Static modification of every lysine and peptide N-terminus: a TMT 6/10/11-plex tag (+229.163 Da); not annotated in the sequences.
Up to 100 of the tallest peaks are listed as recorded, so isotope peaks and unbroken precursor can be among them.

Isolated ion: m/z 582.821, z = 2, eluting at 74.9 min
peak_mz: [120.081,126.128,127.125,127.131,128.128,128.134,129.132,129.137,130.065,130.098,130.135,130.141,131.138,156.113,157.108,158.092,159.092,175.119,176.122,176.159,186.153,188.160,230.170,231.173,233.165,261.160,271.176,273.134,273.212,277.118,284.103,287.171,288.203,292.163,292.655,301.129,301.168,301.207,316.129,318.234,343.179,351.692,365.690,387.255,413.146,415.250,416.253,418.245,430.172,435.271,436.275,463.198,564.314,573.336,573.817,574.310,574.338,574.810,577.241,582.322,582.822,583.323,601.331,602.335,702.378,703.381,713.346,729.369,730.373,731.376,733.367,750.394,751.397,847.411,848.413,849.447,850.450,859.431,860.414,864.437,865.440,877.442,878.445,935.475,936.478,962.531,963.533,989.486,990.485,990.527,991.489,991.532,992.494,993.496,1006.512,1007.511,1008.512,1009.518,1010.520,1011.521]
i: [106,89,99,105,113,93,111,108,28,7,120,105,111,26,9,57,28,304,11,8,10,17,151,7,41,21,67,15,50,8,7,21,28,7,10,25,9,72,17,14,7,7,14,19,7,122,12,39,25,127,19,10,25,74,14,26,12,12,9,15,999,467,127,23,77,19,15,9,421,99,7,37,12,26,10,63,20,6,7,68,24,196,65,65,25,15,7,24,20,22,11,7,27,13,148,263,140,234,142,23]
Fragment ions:
| m/z | ion |
|---|---|
| 582.822 | prec++ |
| 583.323 | prec++ M+1 |
| 730.373 | b_4 |
| 175.119 | y_1 |
| 877.442 | b_5 |
| 230.170 | whole tag |
| 435.271 | y_3 |
| 601.331 | b_3 |
| 415.250 | b_2 |
| 130.135 | reporter ion |
| 128.128 | reporter ion |
| 131.138 | reporter ion |
| 129.132 | reporter ion |
| 129.137 | reporter ion |
| 120.081 | immonium F |
| 130.141 | reporter ion |
| 127.131 | reporter ion |
| 731.376 | b_4 M+1 |
| 127.125 | reporter ion |
| 128.134 | reporter ion |
| 126.128 | reporter ion |
| 702.378 | a_4 |
| 573.336 | a_3 |
| 301.207 | b_1 |
| 864.437 | y_6 |
| 271.176 | y_2-NH3 |
| 878.445 | b_5 M+1 |
| 849.447 | a_5 |
| 158.092 | y_1-NH3 |
| 273.212 | a_1 |
| 233.165 | internal FL-CO |
| 418.245 | y_3-NH3 |
| 750.394 | y_5 |
| 159.092 | immonium W |
| 288.203 | y_2 |
| 574.310 | prec-NH3++ |
| 847.411 | y_6-NH3 |
| 301.129 | internal NW |
| 430.172 | internal NWE |
| 564.314 | y_4 |
| 865.440 | y_6 M+1 |
| 602.335 | b_3 M+1 |
| 990.527 | b_6 |
| 261.160 | internal FL |
| 850.450 | a_5 M+1 |
| 703.381 | a_4 M+1 |
| 436.275 | y_3 M+1 |
| 387.255 | a_2 |
| 316.129 | internal WE |
| 962.531 | a_6 |
| 273.134 | internal NW-CO |
| 713.346 | b_4-NH3 |
| 573.817 | prec-H2O++ |
| 574.810 | prec-NH3++ M+1 |
| 416.253 | b_2 M+1 |
| 751.397 | y_5 M+1 |
| 574.338 | a_3 M+1 |
| 176.122 | y_1 M+1 |
| 848.413 | y_6-NH3 M+1 |
| 463.198 | internal WEF |
| 577.241 | internal NWEF |
| 157.108 | y_1-H2O |
| 277.118 | internal EF |
| 231.173 | whole tag M+1 |
| 733.367 | y_5-NH3 |
| 860.414 | b_5-NH3 |
| 991.532 | b_6 M+1 |
| 963.533 | a_6 M+1 |
| 859.431 | b_5-H2O |
Match: ANWEFLR - 0.99
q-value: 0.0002; Species: Drosophila melanogaster

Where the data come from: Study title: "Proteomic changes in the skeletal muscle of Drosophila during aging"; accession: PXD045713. Organism: Drosophila melanogaster. The sample: run type: fraction series; strain: w1118; material: thorax (skeletal muscle), male; mixed conditions: age 1 week and 8 weeks; fraction: 1. Enzymatic digestion was performed using trypsin. Instrument: Orbitrap Fusion, HCD.